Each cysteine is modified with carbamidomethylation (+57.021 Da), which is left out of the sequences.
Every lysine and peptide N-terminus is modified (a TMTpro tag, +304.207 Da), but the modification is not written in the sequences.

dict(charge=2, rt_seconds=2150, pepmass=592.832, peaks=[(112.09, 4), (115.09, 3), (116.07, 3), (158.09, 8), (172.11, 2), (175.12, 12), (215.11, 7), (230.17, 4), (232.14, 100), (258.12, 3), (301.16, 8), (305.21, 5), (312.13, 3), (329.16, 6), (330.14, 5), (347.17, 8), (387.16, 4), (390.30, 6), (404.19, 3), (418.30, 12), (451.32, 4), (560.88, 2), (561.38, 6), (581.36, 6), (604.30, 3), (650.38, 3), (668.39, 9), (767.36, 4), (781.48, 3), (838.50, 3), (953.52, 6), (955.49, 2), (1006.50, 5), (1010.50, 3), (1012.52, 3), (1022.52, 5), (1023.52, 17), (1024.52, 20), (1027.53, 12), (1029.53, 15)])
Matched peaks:
| m/z | ion |
|---|---|
| 112.09 | imm R-NH3 |
| 158.09 | y1-NH3 |
| 175.12 | y1 |
| 215.11 | y2-NH3 |
| 232.14 | y2 |
| 305.21 | whole tag |
| 329.16 | y3-H2O |
| 330.14 | y3-NH3 |
| 347.17 | y3 |
| 387.16 | y4-NH3 |
| 390.30 | a1 |
| 404.19 | y4 |
| 418.30 | b1 |
| 581.36 | b2 |
| 604.30 | y6 |
| 650.38 | b3-H2O |
| 668.39 | b3 |
| 767.36 | y7 |
| 781.48 | b4 |
| 838.50 | b5 |
| 953.52 | b6 |
Peptide matches: {"LYSLGN[Deamidated]GR": "99%"}
Molecular formula: C46[13C]7H86N12[15N]2O16
Theoretical neutral mass: 1183.6522 Da
Backbone bonds with an ion: 7 of 7
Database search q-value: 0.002
From protein: 2',3'-cyclic-nucleotide 3'-phosphodiesterase (CNP, P09543)
Protein positions: 372-379
Protein's organism: Homo sapiens
Measured neutral mass: 1183.649 Da

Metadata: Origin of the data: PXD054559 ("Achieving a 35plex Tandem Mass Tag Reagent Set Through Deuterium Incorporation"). Sample source (organism): Homo sapiens. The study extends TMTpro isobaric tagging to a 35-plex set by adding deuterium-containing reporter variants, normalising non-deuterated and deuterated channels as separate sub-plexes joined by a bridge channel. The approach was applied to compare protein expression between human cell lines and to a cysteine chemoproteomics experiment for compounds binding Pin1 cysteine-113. Sample details: material: cells. Protein digestion was performed with trypsin. Fragmentation technique: HCD.